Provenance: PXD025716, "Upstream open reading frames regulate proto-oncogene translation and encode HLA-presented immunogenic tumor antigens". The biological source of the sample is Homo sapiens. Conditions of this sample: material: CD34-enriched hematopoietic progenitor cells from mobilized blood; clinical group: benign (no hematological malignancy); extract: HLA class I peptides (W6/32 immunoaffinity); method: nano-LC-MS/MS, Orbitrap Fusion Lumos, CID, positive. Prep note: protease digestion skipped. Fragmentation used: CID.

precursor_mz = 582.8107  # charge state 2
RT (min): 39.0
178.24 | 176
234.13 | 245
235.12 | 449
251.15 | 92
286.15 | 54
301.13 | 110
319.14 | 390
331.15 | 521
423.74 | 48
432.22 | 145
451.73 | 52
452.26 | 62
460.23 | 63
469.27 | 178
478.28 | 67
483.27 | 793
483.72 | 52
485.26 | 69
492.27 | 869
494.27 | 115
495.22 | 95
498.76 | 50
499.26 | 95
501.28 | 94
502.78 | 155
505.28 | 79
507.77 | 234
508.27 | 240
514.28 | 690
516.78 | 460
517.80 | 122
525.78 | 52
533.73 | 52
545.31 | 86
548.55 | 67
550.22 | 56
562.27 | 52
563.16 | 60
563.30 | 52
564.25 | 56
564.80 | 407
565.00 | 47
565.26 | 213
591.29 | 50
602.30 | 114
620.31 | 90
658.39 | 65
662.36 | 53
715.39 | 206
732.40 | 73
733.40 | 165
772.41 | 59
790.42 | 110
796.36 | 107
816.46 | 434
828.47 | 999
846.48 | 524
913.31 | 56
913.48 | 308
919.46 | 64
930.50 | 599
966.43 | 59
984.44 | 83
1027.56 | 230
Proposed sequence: HPNSAIILHY - near certain
Modifications: none
Calculated monoisotopic mass: 1163.6087 Da
Precursor mass error: -1.6 ppm
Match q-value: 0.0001
Species: Homo sapiens
Neutral mass: 1163.607 Da
Matched peaks: 235.12: b2 | 251.15: int LH | 301.13: y2-H2O | 319.14: y2 | 331.15: b3-H2O | 423.74: b8²⁺ | 432.22: y3 | 483.27: b9-H2O²⁺ | 492.27: b9²⁺ | 505.28: y9-H2O²⁺ | 514.28: y9²⁺ | 545.31: y4 | 602.30: b6-H2O | 620.31: b6 | 658.39: y5 | 715.39: b7-H2O | 733.40: b7 | 816.46: y7 | 828.47: b8-H2O | 846.48: b8 | 913.48: y8-NH3 | 930.50: y8 | 1027.56: y9